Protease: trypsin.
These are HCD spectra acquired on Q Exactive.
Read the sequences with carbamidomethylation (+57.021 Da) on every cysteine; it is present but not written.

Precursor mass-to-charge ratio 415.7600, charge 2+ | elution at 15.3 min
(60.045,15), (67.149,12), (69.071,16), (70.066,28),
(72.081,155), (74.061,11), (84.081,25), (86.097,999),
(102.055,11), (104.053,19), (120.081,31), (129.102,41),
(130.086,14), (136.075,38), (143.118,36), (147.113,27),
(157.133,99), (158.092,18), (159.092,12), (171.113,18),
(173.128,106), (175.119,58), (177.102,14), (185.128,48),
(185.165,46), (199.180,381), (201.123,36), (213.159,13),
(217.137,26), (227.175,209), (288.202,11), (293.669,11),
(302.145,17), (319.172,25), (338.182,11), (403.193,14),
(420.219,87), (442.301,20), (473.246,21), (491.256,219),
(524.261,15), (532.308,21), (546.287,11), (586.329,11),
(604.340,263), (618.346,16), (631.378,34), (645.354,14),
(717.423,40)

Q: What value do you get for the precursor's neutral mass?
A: Mass (neutral) 829.505 Da, computed as (m/z − 1.00728) × 2.

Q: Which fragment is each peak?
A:
mz,ion
86.097,immonium L/I
129.102,y1-H2O
130.086,y1-NH3
147.113,y1
199.180,a2
227.175,b2
403.193,y3-NH3
420.219,y3
473.246,y4-H2O
491.256,y4
604.340,y5
717.423,y6

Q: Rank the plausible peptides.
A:
- LLIACIK [probable]